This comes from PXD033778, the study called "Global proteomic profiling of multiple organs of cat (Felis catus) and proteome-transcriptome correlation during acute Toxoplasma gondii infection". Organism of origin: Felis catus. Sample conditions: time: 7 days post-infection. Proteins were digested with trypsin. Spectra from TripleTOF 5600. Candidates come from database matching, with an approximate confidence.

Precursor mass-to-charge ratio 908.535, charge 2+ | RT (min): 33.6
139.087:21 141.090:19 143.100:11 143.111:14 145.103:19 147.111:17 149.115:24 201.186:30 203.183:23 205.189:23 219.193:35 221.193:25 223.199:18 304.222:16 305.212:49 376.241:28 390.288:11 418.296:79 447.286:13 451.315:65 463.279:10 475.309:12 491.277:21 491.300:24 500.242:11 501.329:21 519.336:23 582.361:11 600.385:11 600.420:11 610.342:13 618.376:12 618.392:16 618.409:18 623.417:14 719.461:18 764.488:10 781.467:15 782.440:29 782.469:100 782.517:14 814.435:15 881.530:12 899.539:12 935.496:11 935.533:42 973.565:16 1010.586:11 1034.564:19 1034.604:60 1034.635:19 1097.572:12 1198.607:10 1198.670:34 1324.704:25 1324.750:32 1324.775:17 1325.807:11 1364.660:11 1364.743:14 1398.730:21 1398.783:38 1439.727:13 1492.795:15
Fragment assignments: 451.315 y1 | 782.469 y4 | 881.530 y5 | 1010.586 y6 | 1198.670 y8 | 1398.783 y10 | 418.296 b1 | 519.336 b2 | 618.409 b3 | 719.461 b4 | 935.533 b6 | 1034.604 b7 | 501.329 b2-H2O | 899.539 precursor-H2O++ | 305.212 cleaved tag
Putative peptide: [iTRAQ8plex]-ITVTSEVPFSK[iTRAQ8plex]
Confidence in the match: 99%
Modified residues: an iTRAQ 8-plex tag on the N-terminus and an iTRAQ 8-plex tag on K11; Molecular formula: C69[13C]14H138N18[15N]2O24; Share of listed intensity explained: 41%; Bond coverage: 8 of 10; Observed mass: 1815.055 Da; Order not fixed by the main ion series: P8-S10